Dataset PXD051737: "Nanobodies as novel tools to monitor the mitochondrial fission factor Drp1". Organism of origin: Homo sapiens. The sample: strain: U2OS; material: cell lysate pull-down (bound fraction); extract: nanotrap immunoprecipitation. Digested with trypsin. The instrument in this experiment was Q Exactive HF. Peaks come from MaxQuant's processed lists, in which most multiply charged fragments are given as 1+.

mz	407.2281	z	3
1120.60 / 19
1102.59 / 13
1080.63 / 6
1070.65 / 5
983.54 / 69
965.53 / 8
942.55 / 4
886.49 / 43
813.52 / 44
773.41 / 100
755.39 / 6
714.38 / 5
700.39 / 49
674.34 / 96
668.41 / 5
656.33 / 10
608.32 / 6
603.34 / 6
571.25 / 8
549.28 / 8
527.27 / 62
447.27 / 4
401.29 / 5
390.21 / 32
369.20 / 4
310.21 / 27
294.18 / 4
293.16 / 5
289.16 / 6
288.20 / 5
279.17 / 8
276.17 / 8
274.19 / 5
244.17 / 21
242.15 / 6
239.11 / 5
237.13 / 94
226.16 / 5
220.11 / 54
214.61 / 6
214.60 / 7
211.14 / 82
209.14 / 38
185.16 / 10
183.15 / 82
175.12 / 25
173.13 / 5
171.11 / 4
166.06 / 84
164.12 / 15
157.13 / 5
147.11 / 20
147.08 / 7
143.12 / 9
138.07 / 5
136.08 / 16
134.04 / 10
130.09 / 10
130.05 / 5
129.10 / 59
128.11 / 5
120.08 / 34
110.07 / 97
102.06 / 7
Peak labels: y1 +R = 175.12 | y2 +N = 289.16 | y3 +T = 390.21 | y4 +H = 527.27 | y5 +F = 674.34 | y6 +V = 773.41 | y7 +L = 886.49 | y8 +P = 983.54 | y9 +H = 1120.60 | b2 +VH = 237.13 | b4 +PL = 447.27 | y5-H2O = 656.33 | y6-H2O = 755.39 | y8-H2O = 965.53 | y9-H2O = 1102.59 | a2 = 209.14 | internal-PL-CO = 183.15 | internal-PL = 211.14 | internal-HT = 239.11 | internal-PLV = 310.21 | imm. H = 110.07 | imm. F = 120.08
Plausible peptides:
#1 VHPLVFHTNR 99%
From protein: GTP-binding nuclear protein Ran (RAN, P62826)
Location: 47-56